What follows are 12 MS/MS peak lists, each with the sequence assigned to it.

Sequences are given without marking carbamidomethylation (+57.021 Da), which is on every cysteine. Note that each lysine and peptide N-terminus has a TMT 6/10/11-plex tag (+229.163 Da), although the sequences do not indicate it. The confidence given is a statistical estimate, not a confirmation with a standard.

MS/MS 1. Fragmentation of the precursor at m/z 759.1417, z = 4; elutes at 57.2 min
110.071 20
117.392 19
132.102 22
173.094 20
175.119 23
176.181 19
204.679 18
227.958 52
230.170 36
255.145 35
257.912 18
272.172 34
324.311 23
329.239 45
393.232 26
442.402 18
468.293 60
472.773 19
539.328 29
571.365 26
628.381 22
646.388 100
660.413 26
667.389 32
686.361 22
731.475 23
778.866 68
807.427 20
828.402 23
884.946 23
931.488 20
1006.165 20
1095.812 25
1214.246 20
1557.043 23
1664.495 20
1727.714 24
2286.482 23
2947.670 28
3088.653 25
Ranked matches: {"YPQSEPETEHQVIEIQTQQAPVPR": "good"}
Backbone bonds with an ion: 6 of 23
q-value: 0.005
Measured neutral mass: 3032.538 Da
Explained peaks:
* 175.119 = y1
* 272.172 = y2
* 468.293 = y4
* 539.328 = y5
* 667.389 = y6
* 393.232 = b1
* 255.145 = y2-17
* 110.071 = imm(H)
* 230.170 = intact tag

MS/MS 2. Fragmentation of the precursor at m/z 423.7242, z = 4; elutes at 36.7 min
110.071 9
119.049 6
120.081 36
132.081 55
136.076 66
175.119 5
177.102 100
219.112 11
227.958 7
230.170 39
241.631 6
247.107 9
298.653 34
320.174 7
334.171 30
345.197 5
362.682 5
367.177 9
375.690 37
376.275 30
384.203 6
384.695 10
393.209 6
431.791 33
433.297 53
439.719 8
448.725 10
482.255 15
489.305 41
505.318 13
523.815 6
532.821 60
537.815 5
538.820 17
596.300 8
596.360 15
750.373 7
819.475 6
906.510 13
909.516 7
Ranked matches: {"DHNATQAEYGK": "firm"}
Backbone bonds with an ion: 9 of 10
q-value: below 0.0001
Measured neutral mass: 1690.868 Da
Explained peaks:
* 376.275 = y1
* 433.297 = y2
* 596.360 = y3
* 345.197 = b1
* 482.255 = b2
* 241.631 = b2^2
* 596.300 = b3
* 298.653 = b3^2
* 334.171 = b4^2
* 384.695 = b5^2
* 448.725 = b6^2
* 750.373 = b5-18
* 375.690 = b5-18^2
* 439.719 = b6-18^2
* 110.071 = imm(H)
* 136.076 = imm(Y)
* 230.170 = intact tag

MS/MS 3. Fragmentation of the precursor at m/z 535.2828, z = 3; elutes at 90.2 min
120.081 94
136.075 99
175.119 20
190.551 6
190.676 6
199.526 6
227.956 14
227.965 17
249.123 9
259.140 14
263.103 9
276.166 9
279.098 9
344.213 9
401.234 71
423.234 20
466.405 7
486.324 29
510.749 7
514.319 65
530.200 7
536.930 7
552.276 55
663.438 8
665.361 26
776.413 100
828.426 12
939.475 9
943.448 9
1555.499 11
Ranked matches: {"NGLFDYLEFTR": "firm"}
Backbone bonds with an ion: 10 of 10
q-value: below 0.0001
Measured neutral mass: 1602.827 Da
Explained peaks:
* 175.119 = y1
* 276.166 = y2
* 423.234 = y3
* 552.276 = y4
* 665.361 = y5
* 828.426 = y6
* 943.448 = y7
* 344.213 = b1
* 401.234 = b2
* 514.319 = b3
* 776.413 = b5
* 939.475 = b6
* 259.140 = y2-17
* 486.324 = a3
* 249.123 = internal-FT
* 263.103 = internal-FD
* 279.098 = internal-DY
* 120.081 = imm(F)
* 136.075 = imm(Y)

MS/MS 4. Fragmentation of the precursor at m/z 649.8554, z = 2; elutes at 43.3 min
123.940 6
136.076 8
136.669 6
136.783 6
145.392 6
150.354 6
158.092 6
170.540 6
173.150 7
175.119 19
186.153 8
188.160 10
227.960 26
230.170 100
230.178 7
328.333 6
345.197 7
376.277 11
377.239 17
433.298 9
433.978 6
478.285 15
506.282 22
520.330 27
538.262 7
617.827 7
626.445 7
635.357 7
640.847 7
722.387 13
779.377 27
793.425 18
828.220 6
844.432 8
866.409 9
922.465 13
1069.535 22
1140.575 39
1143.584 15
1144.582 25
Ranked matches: {"FEASDSGK": "firm"}
Backbone bonds with an ion: 7 of 7
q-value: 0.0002
Measured neutral mass: 1297.696 Da
Explained peaks:
* 376.277 = y1
* 433.298 = y2
* 520.330 = y3
* 635.357 = y4
* 722.387 = y5
* 793.425 = y6
* 922.465 = y7
* 377.239 = b1
* 506.282 = b2
* 779.377 = b5
* 866.409 = b6
* 478.285 = a2
* 640.847 = prec-18^2
* 230.170 = intact tag

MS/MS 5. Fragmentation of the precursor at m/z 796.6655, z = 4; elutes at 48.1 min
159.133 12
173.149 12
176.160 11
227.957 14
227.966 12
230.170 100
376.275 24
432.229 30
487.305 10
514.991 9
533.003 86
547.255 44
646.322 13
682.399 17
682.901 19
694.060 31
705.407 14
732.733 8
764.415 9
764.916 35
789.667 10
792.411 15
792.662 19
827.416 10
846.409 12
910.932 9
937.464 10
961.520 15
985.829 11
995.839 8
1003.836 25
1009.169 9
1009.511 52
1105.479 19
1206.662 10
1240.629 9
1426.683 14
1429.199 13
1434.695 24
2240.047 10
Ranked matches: {"SDDVAEGSDNKEDKETATNNK": "good"}
Backbone bonds with an ion: 8 of 20
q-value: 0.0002
Measured neutral mass: 3182.633 Da
Explained peaks:
* 376.275 = y1
* 705.407 = y4
* 682.399 = y8^2
* 432.229 = b2
* 547.255 = b3
* 646.322 = b4
* 846.409 = b6
* 1105.479 = b9
* 910.932 = b13^2
* 792.411 = prec-17^4
* 230.170 = intact tag
* 682.901 = y8^2 isotope
* 792.662 = prec-17^4 isotope

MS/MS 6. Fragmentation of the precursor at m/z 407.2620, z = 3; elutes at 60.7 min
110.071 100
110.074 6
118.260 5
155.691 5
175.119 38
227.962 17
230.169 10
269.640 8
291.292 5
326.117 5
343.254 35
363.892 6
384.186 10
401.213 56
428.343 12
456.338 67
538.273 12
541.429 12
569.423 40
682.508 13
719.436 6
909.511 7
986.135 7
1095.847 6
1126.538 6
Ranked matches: {"LLILHPER": "firm"}
Backbone bonds with an ion: 6 of 7
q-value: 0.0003
Measured neutral mass: 1218.764 Da
Explained peaks:
* 175.119 = y1
* 401.213 = y3
* 538.273 = y4
* 269.640 = y4^2
* 343.254 = b1
* 456.338 = b2
* 569.423 = b3
* 682.508 = b4
* 384.186 = y3-17
* 428.343 = a2
* 541.429 = a3
* 110.071 = imm(H)
* 230.169 = intact tag

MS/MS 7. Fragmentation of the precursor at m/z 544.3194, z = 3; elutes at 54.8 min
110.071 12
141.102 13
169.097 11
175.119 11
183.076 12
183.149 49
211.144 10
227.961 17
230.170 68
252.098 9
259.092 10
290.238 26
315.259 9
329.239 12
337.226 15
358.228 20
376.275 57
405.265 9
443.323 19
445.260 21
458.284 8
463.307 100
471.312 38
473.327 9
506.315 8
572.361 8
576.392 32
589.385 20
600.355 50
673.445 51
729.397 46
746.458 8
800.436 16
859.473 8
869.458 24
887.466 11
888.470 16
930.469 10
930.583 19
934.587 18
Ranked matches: {"AGLEEASAPISK": "firm"}
Backbone bonds with an ion: 10 of 11
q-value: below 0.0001
Measured neutral mass: 1629.936 Da
Explained peaks:
* 376.275 = y1
* 463.307 = y2
* 576.392 = y3
* 673.445 = y4
* 337.226 = y4^2
* 358.228 = b2
* 471.312 = b3
* 600.355 = b4
* 729.397 = b5
* 800.436 = b6
* 887.466 = b7
* 869.458 = b7-18
* 572.361 = a4
* 859.473 = a7
* 141.102 = internal-AP-28
* 169.097 = internal-AP
* 183.149 = internal-PI-28
* 211.144 = internal-PI
* 259.092 = internal-EE
* 230.170 = intact tag

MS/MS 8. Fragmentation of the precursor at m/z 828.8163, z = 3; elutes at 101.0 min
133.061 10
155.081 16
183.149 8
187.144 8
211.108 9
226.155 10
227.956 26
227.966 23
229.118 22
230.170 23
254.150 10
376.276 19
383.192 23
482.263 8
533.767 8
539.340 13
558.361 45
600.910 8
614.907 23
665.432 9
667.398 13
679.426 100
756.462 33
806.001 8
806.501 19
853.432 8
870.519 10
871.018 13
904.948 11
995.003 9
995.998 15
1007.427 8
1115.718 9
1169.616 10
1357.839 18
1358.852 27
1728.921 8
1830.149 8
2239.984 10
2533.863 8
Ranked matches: {"KITSINIEPGVEVEVTIAN": "good"}
Backbone bonds with an ion: 7 of 18
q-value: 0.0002
Measured neutral mass: 2483.427 Da
Explained peaks:
* 133.061 = y1
* 1115.718 = b6
* 558.361 = b6^2
* 614.907 = b7^2
* 1357.839 = b8
* 679.426 = b8^2
* 756.462 = b10^2
* 806.001 = b11^2
* 870.519 = b12^2
* 254.150 = internal-PGV
* 383.192 = internal-EPGV
* 482.263 = internal-PGVEV
* 230.170 = intact tag
* 871.018 = b12^2 isotope
* 1358.852 = b8 isotope

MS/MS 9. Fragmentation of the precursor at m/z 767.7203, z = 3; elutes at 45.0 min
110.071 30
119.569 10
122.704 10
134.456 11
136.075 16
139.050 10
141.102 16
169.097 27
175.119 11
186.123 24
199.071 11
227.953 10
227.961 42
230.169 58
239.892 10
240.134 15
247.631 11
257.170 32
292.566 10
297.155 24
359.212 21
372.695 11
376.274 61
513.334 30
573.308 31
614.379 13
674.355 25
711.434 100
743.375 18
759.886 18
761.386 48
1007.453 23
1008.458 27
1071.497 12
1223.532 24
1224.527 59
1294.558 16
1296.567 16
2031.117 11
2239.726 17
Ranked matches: {"EVDTSMDTDAPAQPTHK": "firm"}
Backbone bonds with an ion: 11 of 16
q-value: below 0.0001
Measured neutral mass: 2300.139 Da
Explained peaks:
* 376.274 = y1
* 513.334 = y2
* 257.170 = y2^2
* 614.379 = y3
* 711.434 = y4
* 359.212 = b1
* 573.308 = b3
* 674.355 = b4
* 761.386 = b5
* 1007.453 = b7
* 1223.532 = b9
* 1294.558 = b10
* 743.375 = b5-18
* 141.102 = internal-AP-28
* 169.097 = internal-AP
* 240.134 = internal-APA
* 297.155 = internal-PAQ
* 110.071 = imm(H)
* 230.169 = intact tag
* 1008.458 = b7 isotope

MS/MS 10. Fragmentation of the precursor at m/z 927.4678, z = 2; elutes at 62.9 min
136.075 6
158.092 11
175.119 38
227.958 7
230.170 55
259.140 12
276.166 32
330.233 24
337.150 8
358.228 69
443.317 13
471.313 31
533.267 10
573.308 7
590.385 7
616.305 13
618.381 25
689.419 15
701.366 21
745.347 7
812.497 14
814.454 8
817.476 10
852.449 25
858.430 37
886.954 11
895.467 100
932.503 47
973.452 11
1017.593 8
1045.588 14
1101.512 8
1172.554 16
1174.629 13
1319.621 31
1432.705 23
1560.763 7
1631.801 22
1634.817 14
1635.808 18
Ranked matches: {"QIFAQDIEM(+15.99)GAETR": "firm"}
Backbone bonds with an ion: 11 of 13
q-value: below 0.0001
Measured neutral mass: 1852.921 Da
Explained peaks:
* 175.119 = y1
* 276.166 = y2
* 533.267 = y5
* 358.228 = b1
* 471.313 = b2
* 618.381 = b3
* 689.419 = b4
* 817.476 = b5
* 932.503 = b6
* 1045.588 = b7
* 1174.629 = b8
* 158.092 = y1-17
* 259.140 = y2-17
* 616.305 = y6-64
* 745.347 = y7-64
* 858.430 = y8-64
* 973.452 = y9-64
* 1101.512 = y10-64
* 1172.554 = y11-64
* 1319.621 = y12-64
* 1432.705 = b11-17
* 1560.763 = b12-18
* 330.233 = a1
* 443.317 = a2
* 590.385 = a3
* 1017.593 = a7
* 895.467 = prec-64^2
* 230.170 = intact tag

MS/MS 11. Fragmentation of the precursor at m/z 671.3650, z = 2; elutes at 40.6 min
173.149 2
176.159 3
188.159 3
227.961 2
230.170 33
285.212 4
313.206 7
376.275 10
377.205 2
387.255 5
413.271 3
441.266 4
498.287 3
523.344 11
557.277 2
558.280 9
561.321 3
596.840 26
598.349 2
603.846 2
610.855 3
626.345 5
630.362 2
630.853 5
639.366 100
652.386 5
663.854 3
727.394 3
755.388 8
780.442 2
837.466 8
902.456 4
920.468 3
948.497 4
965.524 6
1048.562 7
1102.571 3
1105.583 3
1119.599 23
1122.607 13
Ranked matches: {"M(+15.99)QGQEFK": "good"}
Backbone bonds with an ion: 6 of 6
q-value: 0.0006
Measured neutral mass: 1340.715 Da
Explained peaks:
* 376.275 = y1
* 523.344 = y2
* 652.386 = y3
* 780.442 = y4
* 837.466 = y5
* 965.524 = y6
* 377.205 = b1
* 948.497 = y6-17
* 441.266 = b2-64
* 498.287 = b3-64
* 626.345 = b4-64
* 755.388 = b5-64
* 902.456 = b6-64
* 639.366 = prec-64^2
* 230.170 = intact tag

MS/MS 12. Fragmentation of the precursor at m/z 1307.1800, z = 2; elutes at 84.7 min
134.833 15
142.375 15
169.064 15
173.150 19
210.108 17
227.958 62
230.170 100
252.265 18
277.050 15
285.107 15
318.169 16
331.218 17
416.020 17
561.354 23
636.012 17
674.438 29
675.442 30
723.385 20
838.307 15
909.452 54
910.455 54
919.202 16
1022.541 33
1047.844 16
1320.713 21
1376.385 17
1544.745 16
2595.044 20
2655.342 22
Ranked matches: {"TGSTFADLASNPGGTFADLANK": "good"}
Backbone bonds with an ion: 6 of 21
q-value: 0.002
Measured neutral mass: 2612.345 Da
Explained peaks:
* 561.354 = y3
* 674.438 = y4
* 331.218 = b1
* 723.385 = b5
* 909.452 = b7
* 1022.541 = b8
* 230.170 = intact tag
* 910.455 = b7 isotope

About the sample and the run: Source organism: Drosophila melanogaster. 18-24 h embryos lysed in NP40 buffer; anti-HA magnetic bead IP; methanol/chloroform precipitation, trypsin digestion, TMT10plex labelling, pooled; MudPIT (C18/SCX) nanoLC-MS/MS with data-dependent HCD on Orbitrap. Recorded for this sample: material: embryos; time: 18-24 h after egg laying; extract: anti-HA immunoprecipitation; mixed conditions: BRWD3-HA IP and Oregon-R control IP, 3 replicates each. Protein digestion was performed with trypsin. Tandem mass spectra were obtained on Orbitrap Fusion by means of HCD fragmentation.